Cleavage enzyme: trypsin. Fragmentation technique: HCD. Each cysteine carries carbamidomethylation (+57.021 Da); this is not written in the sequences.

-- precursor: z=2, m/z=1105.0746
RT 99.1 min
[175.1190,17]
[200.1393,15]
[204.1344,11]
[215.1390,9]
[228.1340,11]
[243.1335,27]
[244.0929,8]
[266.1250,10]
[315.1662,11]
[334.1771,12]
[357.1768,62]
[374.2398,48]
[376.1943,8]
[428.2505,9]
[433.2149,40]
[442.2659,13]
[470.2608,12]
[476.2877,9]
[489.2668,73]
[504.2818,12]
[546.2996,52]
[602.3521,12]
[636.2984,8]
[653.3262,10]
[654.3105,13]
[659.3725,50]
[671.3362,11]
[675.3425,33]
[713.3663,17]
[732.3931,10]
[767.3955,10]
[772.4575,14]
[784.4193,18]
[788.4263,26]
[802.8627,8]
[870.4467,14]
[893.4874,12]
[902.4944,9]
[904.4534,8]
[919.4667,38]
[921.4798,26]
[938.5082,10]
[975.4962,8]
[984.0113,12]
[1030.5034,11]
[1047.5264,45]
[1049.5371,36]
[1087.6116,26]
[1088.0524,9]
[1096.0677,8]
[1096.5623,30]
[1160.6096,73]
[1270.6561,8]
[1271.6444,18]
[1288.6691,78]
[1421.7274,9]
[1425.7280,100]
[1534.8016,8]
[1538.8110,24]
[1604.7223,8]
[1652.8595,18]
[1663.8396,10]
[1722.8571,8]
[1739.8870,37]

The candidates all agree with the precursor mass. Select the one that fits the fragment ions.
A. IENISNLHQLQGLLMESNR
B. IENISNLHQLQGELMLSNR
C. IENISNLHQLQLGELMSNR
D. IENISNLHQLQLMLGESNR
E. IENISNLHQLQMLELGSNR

Final answer: E, IENISNLHQLQMLELGSNR. How many b and y ions match? 20 for A, 20 for B, 20 for C, 22 for D and 27 for E.

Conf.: 99%
Peaks accounted for: y12 at 1425.7280, y11 at 1288.6691, y10 at 1160.6096, b3 at 357.1768, y5 at 546.2996, y9 at 1047.5264, y4 at 433.2149, y8 at 919.4667, y15 at 1739.8870, b9 at 1049.5371, y6 at 675.3425, p-NH3++ at 1096.5623, b2 at 243.1335, b8 at 921.4798, y7 at 788.4263, y13 at 1538.8110, y11-NH3 at 1271.6444, y14 at 1652.8595, b7 at 784.4193, y1 at 175.1190, y12++ at 713.3663, int. NI-CO at 200.1393, y15++ at 870.4467, a4 at 442.2659, b6-NH3 at 654.3105, y17++ at 984.0113, a8 at 893.4874, b4 at 470.2608, int. NI at 228.1340, int. NIS at 315.1662, b6 at 671.3362, y9-NH3 at 1030.5034, b14 at 1663.8396, int. HQ at 266.1250, b6-H2O at 653.3262, b7-NH3 at 767.3955, b12 at 1421.7274, int. ISNL at 428.2505, a2 at 215.1390, b8-NH3 at 904.4534, int. EN at 244.0929, y15-NH3 at 1722.8571, y11-H2O at 1270.6561, b13 at 1534.8016, p-H2O++ at 1096.0677, y17-NH3++ at 975.4962, y3 at 376.1943